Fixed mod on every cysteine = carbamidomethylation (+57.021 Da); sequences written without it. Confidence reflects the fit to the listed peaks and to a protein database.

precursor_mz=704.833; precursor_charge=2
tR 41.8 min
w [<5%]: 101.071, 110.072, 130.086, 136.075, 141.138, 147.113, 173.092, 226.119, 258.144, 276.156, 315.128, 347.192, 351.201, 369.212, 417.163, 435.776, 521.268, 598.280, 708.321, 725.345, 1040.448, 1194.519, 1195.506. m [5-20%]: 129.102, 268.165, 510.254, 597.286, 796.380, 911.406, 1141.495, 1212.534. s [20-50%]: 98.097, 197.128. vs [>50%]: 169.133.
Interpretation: (+26.02)-AVATEDAQSYAEK
Assignment confidence: 75%
Lower-ranked matches: anything else (25%)
Fragment matches:
y1 147.113
y2 276.156
y3 347.192
y4 510.254
y5 597.286
y6 725.345
y7 796.380
y8 911.406
y9 1040.448
y10 1141.495
y11 1212.534
b2 197.128
b3 268.165
b4 369.212
y1-H2O 129.102
y1-NH3 130.086
y2-H2O 258.144
y6-NH3 708.321
y11-H2O 1194.519
y11-NH3 1195.506
b4-H2O 351.201
a2 169.133
internal-AT 173.092
internal-DAQ 315.128
internal-ATED 417.163
Q immonium 101.071
Y immonium 136.075

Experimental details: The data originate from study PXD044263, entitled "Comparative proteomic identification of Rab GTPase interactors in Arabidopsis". The specimen is from Arabidopsis thaliana. Recorded for this sample: strain: Col-0; material: roots; treatment: naphthyl acetic acid; dose: 5 µM; time: 3 days after treatment (17 days growth); medium: 0.3x Murashige and Skoog, 1% sucrose, liquid; extract: anti-GFP co-immunoprecipitation of crosslinked microsomes. Proteins were cut into peptides with trypsin. MS instrument: Q Exactive.